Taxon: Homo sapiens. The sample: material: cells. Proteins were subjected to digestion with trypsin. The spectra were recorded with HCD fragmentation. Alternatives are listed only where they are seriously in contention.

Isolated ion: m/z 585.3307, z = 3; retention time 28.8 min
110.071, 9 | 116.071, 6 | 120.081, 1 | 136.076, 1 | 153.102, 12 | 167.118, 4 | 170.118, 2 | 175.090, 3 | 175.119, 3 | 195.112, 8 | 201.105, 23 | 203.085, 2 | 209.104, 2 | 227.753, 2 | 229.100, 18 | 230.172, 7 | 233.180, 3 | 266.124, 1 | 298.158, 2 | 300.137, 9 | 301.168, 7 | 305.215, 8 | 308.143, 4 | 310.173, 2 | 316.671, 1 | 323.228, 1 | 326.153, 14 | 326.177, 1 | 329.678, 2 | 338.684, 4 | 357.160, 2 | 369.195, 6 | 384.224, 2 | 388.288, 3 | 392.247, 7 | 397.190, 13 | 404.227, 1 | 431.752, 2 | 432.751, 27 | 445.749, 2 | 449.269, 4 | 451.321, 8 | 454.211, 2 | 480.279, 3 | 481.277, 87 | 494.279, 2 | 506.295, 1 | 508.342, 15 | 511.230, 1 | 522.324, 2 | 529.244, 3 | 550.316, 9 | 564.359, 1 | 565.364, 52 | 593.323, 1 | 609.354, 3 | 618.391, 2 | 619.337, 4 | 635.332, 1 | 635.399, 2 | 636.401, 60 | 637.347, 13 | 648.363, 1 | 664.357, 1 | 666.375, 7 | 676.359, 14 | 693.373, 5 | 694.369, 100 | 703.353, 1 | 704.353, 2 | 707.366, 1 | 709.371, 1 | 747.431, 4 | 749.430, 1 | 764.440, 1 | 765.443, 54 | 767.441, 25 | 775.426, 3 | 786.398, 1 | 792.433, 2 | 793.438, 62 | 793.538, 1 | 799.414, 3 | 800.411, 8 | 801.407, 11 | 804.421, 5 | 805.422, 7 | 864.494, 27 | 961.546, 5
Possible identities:
1. (+304.21)-SGTSGVPPMAGGK(+304.21)	99%
Formula: C63[13C]14H130N16[15N]4O23S | Calculated mass: 1752.9690 Da | Explained intensity: 81% | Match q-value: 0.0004 | Source protein: Kinesin-like protein KIFC1 (KIFC1, Q9BW19) | Species: Homo sapiens | Precursor neutral mass: 1752.970 Da
Peak assignments: 167.118 int. PP-CO | 175.090 int. MA-CO | 195.112 int. PP | 201.105 int. PM-CO | 203.085 int. MA | 229.100 int. PM | 300.137 int. PMA | 305.215 tag ion | 326.153 int. PPM | 357.160 int. PMAG | 384.224 y5^2 | 392.247 b1 | 397.190 int. PPMA | 432.751 y6^2 | 449.269 b2 | 451.321 y1 | 454.211 int. PPMAG | 481.277 y7^2 | 508.342 y2 | 511.230 int. PPMAGG | 522.324 a3 | 550.316 b3 | 565.364 y3 | 609.354 a4 | 618.391 y4-H2O | 619.337 b4-H2O | 636.401 y4 | 637.347 b4 | 666.375 a5 | 676.359 b5-H2O | 694.369 b5 | 765.443 a6 | 767.441 y5 | 775.426 b6-H2O | 793.438 b6 | 864.494 y6 | 961.546 y7